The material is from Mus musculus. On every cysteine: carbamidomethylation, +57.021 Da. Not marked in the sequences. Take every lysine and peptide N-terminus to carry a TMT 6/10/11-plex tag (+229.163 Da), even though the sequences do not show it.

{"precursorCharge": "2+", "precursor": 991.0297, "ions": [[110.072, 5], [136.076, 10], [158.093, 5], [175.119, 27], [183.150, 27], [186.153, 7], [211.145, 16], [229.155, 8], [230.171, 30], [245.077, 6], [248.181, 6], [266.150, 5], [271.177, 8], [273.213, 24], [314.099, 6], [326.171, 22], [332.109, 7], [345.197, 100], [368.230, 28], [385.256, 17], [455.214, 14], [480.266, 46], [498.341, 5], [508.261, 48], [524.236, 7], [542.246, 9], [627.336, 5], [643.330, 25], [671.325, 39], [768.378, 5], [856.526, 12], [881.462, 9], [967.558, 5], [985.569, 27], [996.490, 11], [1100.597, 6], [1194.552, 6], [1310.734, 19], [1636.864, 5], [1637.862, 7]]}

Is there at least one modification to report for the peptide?
Yep: deamidation on N6.

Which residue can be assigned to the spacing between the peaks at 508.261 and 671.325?
The observed gap, 163.064, agrees with the residue mass of tyrosine (Y), 163.063.

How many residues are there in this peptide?
Length: 15 residues.

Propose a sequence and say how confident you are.
DYYPIN(deam)ESLASLPLR
Confidence: secure

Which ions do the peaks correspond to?
mz,ion
136.076,Y immonium
158.093,y1-NH3
175.119,y1
183.150,int PI-CO
211.145,int PI
230.171,intact tag
245.077,int N(deam)E
271.177,y2-NH3
314.099,int N(deam)ES-H2O
326.171,int PIN(deam)
332.109,int N(deam)ES
345.197,b1
368.230,y3-NH3
385.256,y3
455.214,int PIN(deam)E
480.266,a2
498.341,y4
508.261,b2
542.246,int PIN(deam)ES
643.330,a3
671.325,b3
768.378,b4
856.526,y8
881.462,b5
967.558,y9-H2O
985.569,y9
996.490,b6
1100.597,y10
1194.552,b8-H2O
1310.734,y12
1636.864,y14
1637.862,y14+i

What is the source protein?
Putative lipid scramblase CLPTM1 (Clptm1, Q8VBZ3), residues 290 to 304.

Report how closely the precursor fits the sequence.
The error is +2.1 ppm relative to the theoretical m/z of 991.0276.